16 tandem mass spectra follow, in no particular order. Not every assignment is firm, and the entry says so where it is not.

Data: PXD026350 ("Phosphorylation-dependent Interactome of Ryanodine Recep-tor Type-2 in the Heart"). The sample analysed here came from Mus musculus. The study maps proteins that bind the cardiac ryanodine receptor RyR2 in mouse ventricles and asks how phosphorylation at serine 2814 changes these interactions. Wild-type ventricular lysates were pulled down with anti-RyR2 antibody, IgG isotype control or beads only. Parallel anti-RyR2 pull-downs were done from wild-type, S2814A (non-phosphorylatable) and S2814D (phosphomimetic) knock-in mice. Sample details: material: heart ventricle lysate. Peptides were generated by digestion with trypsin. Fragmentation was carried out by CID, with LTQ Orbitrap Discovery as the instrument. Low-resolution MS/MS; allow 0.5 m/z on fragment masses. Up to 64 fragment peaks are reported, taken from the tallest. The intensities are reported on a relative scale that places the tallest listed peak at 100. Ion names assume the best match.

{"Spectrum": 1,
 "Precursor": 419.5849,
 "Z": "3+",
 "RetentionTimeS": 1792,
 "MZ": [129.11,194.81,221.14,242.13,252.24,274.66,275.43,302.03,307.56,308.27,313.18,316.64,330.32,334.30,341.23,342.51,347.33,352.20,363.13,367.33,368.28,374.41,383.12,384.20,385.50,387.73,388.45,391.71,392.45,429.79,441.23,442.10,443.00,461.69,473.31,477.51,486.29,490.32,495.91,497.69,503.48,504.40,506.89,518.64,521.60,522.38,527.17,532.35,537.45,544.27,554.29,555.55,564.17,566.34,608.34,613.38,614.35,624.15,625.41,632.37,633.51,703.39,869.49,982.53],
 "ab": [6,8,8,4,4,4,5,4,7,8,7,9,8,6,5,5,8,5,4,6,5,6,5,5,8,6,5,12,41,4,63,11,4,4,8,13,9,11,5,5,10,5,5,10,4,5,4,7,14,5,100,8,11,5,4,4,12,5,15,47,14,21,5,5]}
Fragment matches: y4 = 503.48, y5 +E = 632.37, y5(2+) = 316.64, y6 +A = 703.39, y6(2+) = 352.20, y9(2+) +VQL = 522.38, b3 +(cam)-RVQ = 441.23, b3(2+) = 221.14, b4 +L = 554.29, b5 +A = 625.41, b7 +ED = 869.49, b8 +L = 982.53, y1-H2O = 129.11, y4-NH3 = 486.29, y5-H2O = 614.35, b5-NH3 = 608.34, b3 iso1 = 442.10, y5 iso1 = 633.51
Peptide: (cam)-RVQLAEDLKK, probability 0.80

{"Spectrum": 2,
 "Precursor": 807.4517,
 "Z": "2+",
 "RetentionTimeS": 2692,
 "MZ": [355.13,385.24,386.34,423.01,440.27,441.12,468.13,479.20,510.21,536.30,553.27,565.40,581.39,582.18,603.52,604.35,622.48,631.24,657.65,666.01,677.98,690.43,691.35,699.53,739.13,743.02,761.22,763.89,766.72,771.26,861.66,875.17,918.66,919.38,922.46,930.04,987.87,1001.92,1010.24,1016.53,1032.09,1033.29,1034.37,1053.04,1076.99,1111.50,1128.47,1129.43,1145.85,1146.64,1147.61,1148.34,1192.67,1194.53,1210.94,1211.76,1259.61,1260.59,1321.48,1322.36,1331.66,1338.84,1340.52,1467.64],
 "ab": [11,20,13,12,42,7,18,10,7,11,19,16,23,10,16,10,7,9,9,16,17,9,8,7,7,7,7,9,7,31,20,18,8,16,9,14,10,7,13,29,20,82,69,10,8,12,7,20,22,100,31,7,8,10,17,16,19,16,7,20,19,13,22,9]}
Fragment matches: y5 = 603.52, y6 +S = 690.43, y8 +GN = 861.66, y9 +G = 918.66, y10 +N(deam) = 1033.29, y11 +L = 1146.64, y12 +I = 1259.61, y13(2+) +A = 666.01, b4 = 355.13, b5 +I = 468.13, b6 +L = 581.39, b15 = 1467.64, y3-H2O = 385.24, y10-NH3 = 1016.53, y11-H2O = 1128.47, b13-NH3 = 1194.53, a5 = 440.27, a6 = 553.27, y10 iso1 = 1034.37, y11 iso1 = 1147.61, y12 iso1 = 1260.59
Peptide: LGIAILN(deam)GGNSTVQQK, probability 0.40; or LGIAILNGGNSTVQQ(deam)K, probability 0.35; or LGIAILNGGNSTVQ(deam)QK, probability 0.10; or LGIAILNGGN(deam)STVQQK, probability 0.05
These differ only in where the modification sits.

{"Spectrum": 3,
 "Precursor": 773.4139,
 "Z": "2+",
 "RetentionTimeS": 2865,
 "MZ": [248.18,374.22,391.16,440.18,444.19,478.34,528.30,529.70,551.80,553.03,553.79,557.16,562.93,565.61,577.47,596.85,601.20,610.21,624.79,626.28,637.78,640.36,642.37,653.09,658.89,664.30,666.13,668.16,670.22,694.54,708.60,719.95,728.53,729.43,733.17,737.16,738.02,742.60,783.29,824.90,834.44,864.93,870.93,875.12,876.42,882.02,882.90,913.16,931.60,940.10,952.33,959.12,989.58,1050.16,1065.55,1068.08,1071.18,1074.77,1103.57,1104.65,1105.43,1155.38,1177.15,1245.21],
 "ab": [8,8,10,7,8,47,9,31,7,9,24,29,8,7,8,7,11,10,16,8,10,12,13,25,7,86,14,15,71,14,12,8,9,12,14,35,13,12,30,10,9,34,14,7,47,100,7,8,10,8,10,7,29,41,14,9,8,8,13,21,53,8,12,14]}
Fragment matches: y3 +SER = 391.16, y4 +S = 478.34, y5 +V = 577.47, y6 +S = 664.30, y8 +LV = 876.42, y9 +I = 989.58, y10(2+) +L = 551.80, b4 = 444.19, b5 +L = 557.16, b6 +I = 670.22, b7 +L = 783.29, b11 = 1155.38, a6 = 642.37
Peptide: (cam)-VGDDLILVSVSSER, probability 0.55; or VGDD(cam)LILVSVSSER, probability 0.10
These differ only in where the modification sits.

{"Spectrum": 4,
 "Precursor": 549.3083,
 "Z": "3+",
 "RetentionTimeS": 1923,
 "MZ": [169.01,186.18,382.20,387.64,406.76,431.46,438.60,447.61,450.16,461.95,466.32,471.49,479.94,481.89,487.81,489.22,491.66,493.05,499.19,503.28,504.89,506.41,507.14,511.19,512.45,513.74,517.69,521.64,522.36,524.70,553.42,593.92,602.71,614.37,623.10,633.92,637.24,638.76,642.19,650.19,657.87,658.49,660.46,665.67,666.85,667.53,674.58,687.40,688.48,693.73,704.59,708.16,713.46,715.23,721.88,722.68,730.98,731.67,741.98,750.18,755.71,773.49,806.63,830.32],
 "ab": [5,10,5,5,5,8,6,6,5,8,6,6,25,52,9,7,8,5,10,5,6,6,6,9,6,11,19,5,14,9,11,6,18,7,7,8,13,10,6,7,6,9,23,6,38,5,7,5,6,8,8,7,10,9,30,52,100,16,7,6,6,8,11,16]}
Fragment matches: y5 = 660.46, y6 +L = 773.49, y8(2+) +KG = 479.94, y9(2+) +F = 553.42, y11(2+) +QV = 666.85, y12(2+) +Q = 730.98, y12(3+) = 487.81, b2 +GQ = 186.18, b6 = 688.48, b11(2+) = 637.24, y12-H2O(3+) = 481.89
Peptide: GQQQVFKGLND(cam)KVK, probability 0.30; or GQQQVFKGLNDK(cam)VK, probability 0.25; or GQQQVFKGLNDKVK(cam), probability 0.10
These differ only in where the modification sits.

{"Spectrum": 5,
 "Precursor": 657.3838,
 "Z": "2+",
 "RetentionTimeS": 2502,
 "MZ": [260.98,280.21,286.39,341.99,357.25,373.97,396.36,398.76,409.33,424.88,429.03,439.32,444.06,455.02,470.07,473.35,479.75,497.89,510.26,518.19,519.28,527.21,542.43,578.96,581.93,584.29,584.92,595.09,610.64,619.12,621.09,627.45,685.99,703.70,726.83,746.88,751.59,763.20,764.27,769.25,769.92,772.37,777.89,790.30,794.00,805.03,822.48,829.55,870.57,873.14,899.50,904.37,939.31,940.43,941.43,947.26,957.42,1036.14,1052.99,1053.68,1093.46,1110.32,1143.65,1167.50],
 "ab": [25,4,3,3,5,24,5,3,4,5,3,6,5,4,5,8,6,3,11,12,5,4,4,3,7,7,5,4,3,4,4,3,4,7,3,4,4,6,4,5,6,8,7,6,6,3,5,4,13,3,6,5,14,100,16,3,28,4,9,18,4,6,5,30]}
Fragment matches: y3 +PLQ = 357.25, y4 +S = 444.06, y8 = 940.43, y9 +I = 1053.68, b2 +IM(ox) = 260.98, b3 +I = 373.97, b5 +PL = 584.29, b6 +K(cam) = 769.25, b7 +T = 870.57, b8 +S = 957.42, b10 +PL = 1167.50, y9-H2O(2+) = 518.19, b8-H2O = 939.31, y8 iso1 = 941.43
Peptide: IM(ox)IPLK(cam)TSPLQ, probability 0.70

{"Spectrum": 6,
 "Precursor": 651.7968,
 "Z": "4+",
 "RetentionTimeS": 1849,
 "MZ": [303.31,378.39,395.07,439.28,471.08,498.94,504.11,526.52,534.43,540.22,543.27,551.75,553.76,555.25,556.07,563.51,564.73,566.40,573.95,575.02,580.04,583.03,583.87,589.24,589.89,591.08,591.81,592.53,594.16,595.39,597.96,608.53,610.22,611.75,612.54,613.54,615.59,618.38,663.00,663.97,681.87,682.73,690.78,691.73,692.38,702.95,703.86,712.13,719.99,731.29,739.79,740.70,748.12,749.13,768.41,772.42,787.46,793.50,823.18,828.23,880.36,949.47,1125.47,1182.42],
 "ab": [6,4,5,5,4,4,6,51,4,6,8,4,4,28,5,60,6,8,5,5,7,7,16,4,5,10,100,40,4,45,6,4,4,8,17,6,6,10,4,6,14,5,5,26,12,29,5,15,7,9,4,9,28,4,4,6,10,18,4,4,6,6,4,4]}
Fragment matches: no ion series assigned
Peptide: no reliable match

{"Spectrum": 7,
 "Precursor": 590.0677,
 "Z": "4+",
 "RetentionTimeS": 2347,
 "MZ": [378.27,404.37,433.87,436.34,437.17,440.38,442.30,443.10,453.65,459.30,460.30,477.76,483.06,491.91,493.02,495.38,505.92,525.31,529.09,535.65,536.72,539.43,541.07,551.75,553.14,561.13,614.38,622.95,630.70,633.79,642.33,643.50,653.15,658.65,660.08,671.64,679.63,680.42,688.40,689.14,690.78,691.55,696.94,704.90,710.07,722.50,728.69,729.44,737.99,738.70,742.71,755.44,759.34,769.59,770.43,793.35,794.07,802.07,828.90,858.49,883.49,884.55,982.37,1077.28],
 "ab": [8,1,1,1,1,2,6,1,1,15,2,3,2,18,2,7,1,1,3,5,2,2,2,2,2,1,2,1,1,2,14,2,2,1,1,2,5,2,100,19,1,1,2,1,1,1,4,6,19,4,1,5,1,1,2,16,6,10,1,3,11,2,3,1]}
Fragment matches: y11(2+) = 688.40, y11(3+) = 459.30, y12(2+) +V = 737.99, y13(2+) +Q = 802.07, y14(2+) +L = 858.49, b4 = 495.38, b5 +F = 642.33, b6 +L = 755.44, b6(2+) = 378.27, b7 +Q = 883.49, b7(2+) = 442.30, b8(2+) +V = 491.91, b5 iso1 = 643.50, b7 iso1 = 884.55
Peptide: RLPQFLQVPSNHEH(cam)IEVTR, probability 0.30; or RLPQFLQVPSNHEHIE(cam)VTR, probability 0.30; or RLPQFLQVPSNHE(cam)HIEVTR, probability 0.05
These differ only in where the modification sits.

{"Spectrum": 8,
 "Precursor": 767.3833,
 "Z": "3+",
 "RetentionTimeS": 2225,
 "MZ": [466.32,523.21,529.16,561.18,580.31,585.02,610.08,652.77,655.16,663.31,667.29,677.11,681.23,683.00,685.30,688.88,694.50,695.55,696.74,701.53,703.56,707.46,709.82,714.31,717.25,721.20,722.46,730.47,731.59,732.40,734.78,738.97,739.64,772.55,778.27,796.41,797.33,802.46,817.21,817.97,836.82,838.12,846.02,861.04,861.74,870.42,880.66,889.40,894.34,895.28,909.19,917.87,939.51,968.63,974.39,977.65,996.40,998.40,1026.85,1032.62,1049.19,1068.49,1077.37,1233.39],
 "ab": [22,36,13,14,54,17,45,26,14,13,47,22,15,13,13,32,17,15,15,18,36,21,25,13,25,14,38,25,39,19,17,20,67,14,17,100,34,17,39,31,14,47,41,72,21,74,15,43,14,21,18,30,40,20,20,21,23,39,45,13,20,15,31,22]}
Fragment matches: no ion series assigned
Peptide: none found

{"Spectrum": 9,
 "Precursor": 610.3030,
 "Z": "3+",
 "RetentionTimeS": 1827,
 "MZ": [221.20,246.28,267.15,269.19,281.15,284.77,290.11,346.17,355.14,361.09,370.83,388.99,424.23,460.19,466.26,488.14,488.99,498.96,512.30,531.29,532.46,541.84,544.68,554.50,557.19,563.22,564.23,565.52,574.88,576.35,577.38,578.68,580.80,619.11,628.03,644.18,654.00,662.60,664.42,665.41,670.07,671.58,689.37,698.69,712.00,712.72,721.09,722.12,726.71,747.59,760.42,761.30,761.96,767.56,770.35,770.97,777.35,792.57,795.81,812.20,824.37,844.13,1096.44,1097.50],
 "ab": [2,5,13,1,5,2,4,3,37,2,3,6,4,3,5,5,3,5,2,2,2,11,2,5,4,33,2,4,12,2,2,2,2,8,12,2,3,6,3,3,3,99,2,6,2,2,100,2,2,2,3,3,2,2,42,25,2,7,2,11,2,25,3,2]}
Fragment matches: y9(2+) = 563.22, y11(2+) +SE = 671.58, y12(2+) +V = 721.09, y13(2+) +V = 770.35, y14(2+) +M(ox) = 844.13, b3 +AAM(ox) = 290.11, b4 +V = 388.99, b5 +V = 488.14, b6 +S = 574.88, y10(2+) or b11(2+) = 628.03
Peptide: AAM(ox)VVSEEDH(cam)LKAEAR, probability 0.30; or AAM(ox)VVSEED(cam)HLKAEAR, probability 0.25; or AAM(ox)VVSEEDHLKAE(cam)AR, probability 0.05; or AAM(ox)VVSEE(cam)DHLKAEAR, probability 0.05
These differ only in where the modification sits.

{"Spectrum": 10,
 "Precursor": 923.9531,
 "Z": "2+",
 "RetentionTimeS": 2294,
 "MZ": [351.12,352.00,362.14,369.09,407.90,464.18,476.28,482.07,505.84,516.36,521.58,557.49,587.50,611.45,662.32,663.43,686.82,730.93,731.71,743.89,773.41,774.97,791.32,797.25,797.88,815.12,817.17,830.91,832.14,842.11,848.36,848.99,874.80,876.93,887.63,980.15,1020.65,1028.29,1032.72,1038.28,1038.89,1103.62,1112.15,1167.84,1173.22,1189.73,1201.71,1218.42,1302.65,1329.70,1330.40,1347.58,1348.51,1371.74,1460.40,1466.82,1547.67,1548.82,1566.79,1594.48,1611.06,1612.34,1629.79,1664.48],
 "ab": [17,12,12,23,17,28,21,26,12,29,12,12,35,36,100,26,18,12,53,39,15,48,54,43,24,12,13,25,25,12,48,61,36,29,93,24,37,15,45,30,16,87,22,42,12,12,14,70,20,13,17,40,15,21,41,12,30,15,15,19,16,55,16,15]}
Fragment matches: y4 = 476.28, y6 +GE = 662.32, y7 +E = 791.32, y9 +KL = 1032.72, y10 +A = 1103.62, y11 +D = 1218.42, y12 +E = 1347.58, y13 +I = 1460.40, y13(2+) = 730.93, y14 +S = 1547.67, y15(2+) +I = 830.91, b12 = 1371.74, b14 +EE = 1629.79, b3-H2O = 369.09, b4-H2O = 482.07, b7-H2O = 797.25, y6 iso1 = 663.43, y12 iso1 = 1348.51, y14 iso1 = 1548.82
Peptide: (cam)-EISIEDAKLEGEEEAK, probability 0.80; or E(cam)ISIEDAKLEGEEEAK, probability 0.10
These differ only in where the modification sits.

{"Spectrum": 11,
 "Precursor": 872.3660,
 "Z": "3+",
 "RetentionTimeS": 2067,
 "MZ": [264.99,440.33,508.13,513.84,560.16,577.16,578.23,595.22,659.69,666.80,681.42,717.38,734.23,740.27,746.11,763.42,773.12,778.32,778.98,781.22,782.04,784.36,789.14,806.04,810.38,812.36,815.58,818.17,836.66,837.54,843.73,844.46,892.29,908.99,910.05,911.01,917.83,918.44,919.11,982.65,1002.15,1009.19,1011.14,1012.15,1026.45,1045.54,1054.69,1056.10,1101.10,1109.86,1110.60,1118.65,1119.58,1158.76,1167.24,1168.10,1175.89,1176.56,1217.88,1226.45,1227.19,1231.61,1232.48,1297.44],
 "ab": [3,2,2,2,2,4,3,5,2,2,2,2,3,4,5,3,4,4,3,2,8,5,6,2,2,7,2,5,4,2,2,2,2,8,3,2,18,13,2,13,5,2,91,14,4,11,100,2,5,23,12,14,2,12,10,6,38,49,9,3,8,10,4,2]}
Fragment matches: y3 +QHR = 440.33, y5 +QL = 681.42, y6 +E = 810.38, y8 +SE = 1026.45, y8(2+) = 513.84, y11(2+) +DYE = 717.38, y12(2+) +E = 782.04, y14(2+) +EE(me) = 917.83, y15(2+) +E = 982.65, y16(2+) +G = 1011.14, y17(2+) +S = 1054.69, y18(2+) +Q = 1118.65, y19(2+) +D = 1175.89, y20(2+) +T = 1226.45, b2 +YT = 264.99, b4 +DQ = 508.13, b5 +S = 595.22, b7 +GE = 781.22, b11 = 1297.44, y17-H2O(2+) = 1045.54, y19-H2O(2+) = 1167.24, b5-H2O = 577.16, b8-H2O = 892.29, y18-H2O(2+) or y18-NH3(2+) = 1109.86, y20-H2O(2+) or y20-NH3(2+) = 1217.88
Peptide: YTDQSGEEE(me)EDYESEEQLQHR, probability 0.40; or YTDQSGEEEE(me)DYESEEQLQHR, probability 0.30; or YTDQSGEE(me)EEDYESEEQLQHR, probability 0.10
These differ only in where the modification sits.

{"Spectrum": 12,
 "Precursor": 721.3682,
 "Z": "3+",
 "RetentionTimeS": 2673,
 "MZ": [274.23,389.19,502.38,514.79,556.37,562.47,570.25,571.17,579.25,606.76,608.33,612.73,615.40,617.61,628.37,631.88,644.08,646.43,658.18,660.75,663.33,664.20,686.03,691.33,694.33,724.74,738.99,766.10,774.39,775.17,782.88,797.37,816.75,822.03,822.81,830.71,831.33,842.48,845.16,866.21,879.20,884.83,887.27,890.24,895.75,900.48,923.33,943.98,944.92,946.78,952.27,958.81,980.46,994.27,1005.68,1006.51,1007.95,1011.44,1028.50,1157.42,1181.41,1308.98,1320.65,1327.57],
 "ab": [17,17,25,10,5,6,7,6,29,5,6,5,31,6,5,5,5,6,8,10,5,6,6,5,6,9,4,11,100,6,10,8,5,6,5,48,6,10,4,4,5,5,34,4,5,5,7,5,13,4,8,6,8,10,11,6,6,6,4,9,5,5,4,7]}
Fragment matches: y2 +VR = 274.23, y3 +D = 389.19, y5 +LL = 615.40, y7 +QV = 842.48, y8 +Y = 1005.68, y10(2+) +QE = 631.88, y14(2+) = 895.75, y15(2+) +L = 952.27, b5 = 658.18, b7 +QN = 900.48, b8 +Q = 1028.50, b8(2+) = 514.79, b9 +E = 1157.42, b9(2+) = 579.25, b10 +Y = 1320.65, b10(2+) = 660.75, b11(2+) +Q = 724.74, b12(2+) +V = 774.39, b14(2+) +LL = 887.27, b15(2+) +D = 944.92, b16(2+) +V = 994.27, y4 or b4 = 502.38, b13(2+) or y13(2+) = 830.71, y8 iso1 = 1006.51
Peptide: (cam)-SDLERQNQEYQVLLDVR, probability 0.45; or SDLE(cam)RQNQEYQVLLDVR, probability 0.10; or SD(cam)LERQNQEYQVLLDVR, probability 0.10
These differ only in where the modification sits.

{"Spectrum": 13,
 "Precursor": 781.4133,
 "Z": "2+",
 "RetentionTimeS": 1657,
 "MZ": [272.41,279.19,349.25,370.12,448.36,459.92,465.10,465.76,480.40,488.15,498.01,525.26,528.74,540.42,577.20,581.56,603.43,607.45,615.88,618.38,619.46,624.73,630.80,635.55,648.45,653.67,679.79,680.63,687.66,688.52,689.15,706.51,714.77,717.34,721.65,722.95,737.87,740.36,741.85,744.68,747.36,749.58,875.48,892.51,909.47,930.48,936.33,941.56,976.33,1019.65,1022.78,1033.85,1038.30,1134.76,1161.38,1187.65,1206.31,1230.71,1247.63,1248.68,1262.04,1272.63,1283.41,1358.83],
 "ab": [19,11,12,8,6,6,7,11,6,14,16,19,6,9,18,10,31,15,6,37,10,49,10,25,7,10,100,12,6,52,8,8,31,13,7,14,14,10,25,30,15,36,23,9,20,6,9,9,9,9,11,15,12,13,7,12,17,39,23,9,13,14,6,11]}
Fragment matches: y4 = 525.26, y7 +QQQ = 909.47, y10 +PQL = 1247.63, y10(2+) = 624.73, y11(2+) +Q = 688.52, b10-H2O = 1272.63, y10 iso1 = 1248.68
Peptide: (cam)-EQPQLQQQPRPR, probability 0.65; or E(cam)QPQLQQQPRPR, probability 0.10
These differ only in where the modification sits.

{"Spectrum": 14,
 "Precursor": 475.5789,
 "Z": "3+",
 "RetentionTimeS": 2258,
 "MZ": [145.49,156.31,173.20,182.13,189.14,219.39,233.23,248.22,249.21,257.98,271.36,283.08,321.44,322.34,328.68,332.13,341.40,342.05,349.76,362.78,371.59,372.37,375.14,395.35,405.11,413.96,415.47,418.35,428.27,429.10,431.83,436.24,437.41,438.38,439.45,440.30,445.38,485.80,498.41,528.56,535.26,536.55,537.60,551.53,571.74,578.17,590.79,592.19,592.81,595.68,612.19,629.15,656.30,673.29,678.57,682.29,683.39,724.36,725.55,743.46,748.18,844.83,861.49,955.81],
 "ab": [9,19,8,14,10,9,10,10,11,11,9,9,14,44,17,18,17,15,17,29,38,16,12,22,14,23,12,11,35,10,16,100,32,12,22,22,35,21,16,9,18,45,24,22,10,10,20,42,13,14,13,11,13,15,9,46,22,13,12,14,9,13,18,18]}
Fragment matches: y2 +FR = 322.34, y3 +N = 436.24, y4 +V = 535.26, y5 +F = 682.29, y5(2+) = 342.05, y9(2+) = 592.19, y10(2+) +K = 656.30, b6 = 743.46, b7(2+) +F = 445.38, y3 iso1 = 437.41, y5 iso1 = 683.39
Peptide: LKEN(deam)QEFVNFR, probability 0.75; or LKENQ(deam)EFVNFR, probability 0.20
These differ only in where the modification sits.

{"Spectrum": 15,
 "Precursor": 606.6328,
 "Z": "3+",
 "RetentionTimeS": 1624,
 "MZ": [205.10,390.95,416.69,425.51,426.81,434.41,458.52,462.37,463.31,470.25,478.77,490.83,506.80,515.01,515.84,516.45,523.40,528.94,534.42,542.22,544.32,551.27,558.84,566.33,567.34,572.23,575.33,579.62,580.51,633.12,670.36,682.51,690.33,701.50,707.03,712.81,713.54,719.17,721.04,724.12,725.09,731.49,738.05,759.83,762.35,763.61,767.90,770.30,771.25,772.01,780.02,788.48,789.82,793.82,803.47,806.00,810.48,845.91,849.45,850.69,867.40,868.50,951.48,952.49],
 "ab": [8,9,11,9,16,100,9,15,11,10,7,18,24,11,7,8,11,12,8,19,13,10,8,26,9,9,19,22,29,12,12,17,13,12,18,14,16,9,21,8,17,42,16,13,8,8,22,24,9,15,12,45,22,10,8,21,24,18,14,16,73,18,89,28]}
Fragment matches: y3 +H(cam)EK = 470.25, y6 +TAQ = 770.30, y7 +P = 867.40, y7(2+) = 434.41, y9(2+) +GY = 544.32, b7 = 731.49, b8 +G = 788.48, b9 +Y = 951.48, b11(2+) +PT = 575.33, b14(2+) +AQH(cam) = 772.01, y7-H2O = 849.45, y6 iso1 = 771.25, y7 iso1 = 868.50, b9 iso1 = 952.49
Peptide: ASRSLSEGYPTAQH(cam)EK, probability 0.70

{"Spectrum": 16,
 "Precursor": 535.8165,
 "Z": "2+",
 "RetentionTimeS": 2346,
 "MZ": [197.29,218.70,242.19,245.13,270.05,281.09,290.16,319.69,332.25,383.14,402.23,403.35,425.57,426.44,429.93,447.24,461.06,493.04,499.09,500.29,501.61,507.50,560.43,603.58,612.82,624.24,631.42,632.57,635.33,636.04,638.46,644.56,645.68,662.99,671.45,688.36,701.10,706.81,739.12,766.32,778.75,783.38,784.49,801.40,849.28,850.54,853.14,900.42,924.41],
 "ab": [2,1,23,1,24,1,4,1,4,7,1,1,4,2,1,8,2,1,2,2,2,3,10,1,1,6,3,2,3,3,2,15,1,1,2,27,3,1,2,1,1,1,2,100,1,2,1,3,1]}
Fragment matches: y3 +NAK = 332.25, y4 +D = 447.24, y5 +I = 560.43, y6 +Q = 688.36, y7 +L = 801.40, y8 +V = 900.42, b2 +(cam)-LV = 270.05, b3 +L = 383.14, b5 +QI = 624.24, a2 = 242.19
Peptide: (cam)-LVLQIDNAK, probability 0.75